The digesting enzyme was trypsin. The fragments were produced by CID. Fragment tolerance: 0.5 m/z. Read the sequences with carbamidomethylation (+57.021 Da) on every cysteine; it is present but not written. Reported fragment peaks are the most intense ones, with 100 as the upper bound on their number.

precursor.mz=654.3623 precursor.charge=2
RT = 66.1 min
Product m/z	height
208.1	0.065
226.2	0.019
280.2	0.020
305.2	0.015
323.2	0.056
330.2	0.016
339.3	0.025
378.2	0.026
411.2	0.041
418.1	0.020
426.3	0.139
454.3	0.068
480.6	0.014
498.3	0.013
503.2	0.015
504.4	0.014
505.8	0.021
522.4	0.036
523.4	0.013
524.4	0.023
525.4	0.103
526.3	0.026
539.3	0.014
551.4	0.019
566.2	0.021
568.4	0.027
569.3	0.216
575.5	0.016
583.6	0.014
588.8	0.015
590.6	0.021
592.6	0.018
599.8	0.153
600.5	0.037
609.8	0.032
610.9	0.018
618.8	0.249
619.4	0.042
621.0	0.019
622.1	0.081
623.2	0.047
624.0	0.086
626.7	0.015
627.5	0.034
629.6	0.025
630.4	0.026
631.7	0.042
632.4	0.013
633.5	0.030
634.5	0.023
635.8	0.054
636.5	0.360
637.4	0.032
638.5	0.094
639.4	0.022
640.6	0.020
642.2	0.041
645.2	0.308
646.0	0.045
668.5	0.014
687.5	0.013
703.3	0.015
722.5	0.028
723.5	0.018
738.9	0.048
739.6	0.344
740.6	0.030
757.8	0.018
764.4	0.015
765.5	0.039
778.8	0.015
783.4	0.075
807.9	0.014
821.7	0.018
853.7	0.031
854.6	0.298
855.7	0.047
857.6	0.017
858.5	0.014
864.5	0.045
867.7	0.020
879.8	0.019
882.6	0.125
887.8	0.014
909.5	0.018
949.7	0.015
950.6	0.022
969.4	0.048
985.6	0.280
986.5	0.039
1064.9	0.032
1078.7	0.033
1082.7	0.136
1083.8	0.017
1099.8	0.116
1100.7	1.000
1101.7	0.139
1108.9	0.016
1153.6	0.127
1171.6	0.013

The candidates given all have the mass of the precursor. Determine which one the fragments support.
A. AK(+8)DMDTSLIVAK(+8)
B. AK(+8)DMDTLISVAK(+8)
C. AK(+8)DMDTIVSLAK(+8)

Result: C, AK(+8)DMDTIVSLAK(+8).

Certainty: very high, 99%
Peak identities:
- y10, 1100.7
- y7, 739.6
- precursor-H2O++, 645.2
- y8, 854.6
- y9, 985.6
- y11++, 618.8
- b5, 569.3
- y4, 426.3
- y10 isotope, 1101.7
- b10, 1082.7
- b11, 1153.6
- b8, 882.6
- y5, 525.4
- y6, 638.5
- b7, 783.4
- b4, 454.3
- b3, 323.2
- b9, 969.4
- y8 isotope, 855.7
- b8-H2O, 864.5
- b7-H2O, 765.5
- y9 isotope, 986.5
- y7 isotope, 740.6
- y7-NH3, 722.5
- y5 isotope, 526.3
- y3, 339.3
- y6 isotope, 639.4
- b10 isotope, 1083.8